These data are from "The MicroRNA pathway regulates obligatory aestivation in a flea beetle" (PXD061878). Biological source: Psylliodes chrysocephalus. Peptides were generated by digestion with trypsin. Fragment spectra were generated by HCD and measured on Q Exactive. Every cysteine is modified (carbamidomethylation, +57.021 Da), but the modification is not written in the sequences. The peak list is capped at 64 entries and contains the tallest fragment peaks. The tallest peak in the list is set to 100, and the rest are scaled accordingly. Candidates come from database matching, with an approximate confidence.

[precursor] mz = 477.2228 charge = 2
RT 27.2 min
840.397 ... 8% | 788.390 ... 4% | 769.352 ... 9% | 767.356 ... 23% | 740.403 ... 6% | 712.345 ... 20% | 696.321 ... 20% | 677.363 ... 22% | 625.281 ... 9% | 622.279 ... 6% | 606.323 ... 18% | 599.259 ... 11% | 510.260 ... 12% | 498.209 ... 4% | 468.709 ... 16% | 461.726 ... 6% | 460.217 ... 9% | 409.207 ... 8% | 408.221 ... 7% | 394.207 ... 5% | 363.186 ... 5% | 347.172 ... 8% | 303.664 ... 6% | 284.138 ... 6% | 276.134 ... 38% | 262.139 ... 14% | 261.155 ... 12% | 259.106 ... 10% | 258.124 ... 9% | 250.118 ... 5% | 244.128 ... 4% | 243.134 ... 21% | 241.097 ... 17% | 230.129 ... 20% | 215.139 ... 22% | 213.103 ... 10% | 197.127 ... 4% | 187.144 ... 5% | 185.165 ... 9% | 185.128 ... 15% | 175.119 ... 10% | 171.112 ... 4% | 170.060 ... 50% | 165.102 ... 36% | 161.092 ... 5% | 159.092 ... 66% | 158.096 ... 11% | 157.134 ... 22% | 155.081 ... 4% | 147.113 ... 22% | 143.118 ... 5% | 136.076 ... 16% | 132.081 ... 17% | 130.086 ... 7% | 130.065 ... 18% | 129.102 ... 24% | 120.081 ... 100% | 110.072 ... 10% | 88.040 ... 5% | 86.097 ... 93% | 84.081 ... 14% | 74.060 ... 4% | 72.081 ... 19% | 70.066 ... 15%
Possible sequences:
* WAADTFDK [0.99]
Modified residues: none | Molecular formula: C44H60N10O14 | Calculated mass: 952.4290 Da | Explained intensity: 36% | Bonds covered: 7 of 7 | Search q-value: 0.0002 | Protein: Calnexin (PSYICH_LOCUS1713, A0A9P0CJI2) | Species: Psylliodes chrysocephalus | Neutral mass: 952.431 Da
Fragment assignments: 120.081: Imm-F | 159.092: Imm-W | 129.102: y1-H2O | 767.356: y7 | 147.113: y1 | 230.129: a2 | 696.321: y6 | 468.709: p-NH3(2+) | 262.139: y2 | 84.081: Imm-K-NH3 | 510.260: y4 | 258.124: b2 | 625.281: y5 | 409.207: y3 | 130.086: y1-NH3 | 88.040: Imm-D | 74.060: Imm-T | 244.128: y2-H2O
Probably mixed in: FQAPTFNK, 2+, precursor 476.75. Ions: 261.155: y2 | 276.134: b2 | 347.172: b3 | 408.221: y3 | 606.323: y5 | 677.363: y6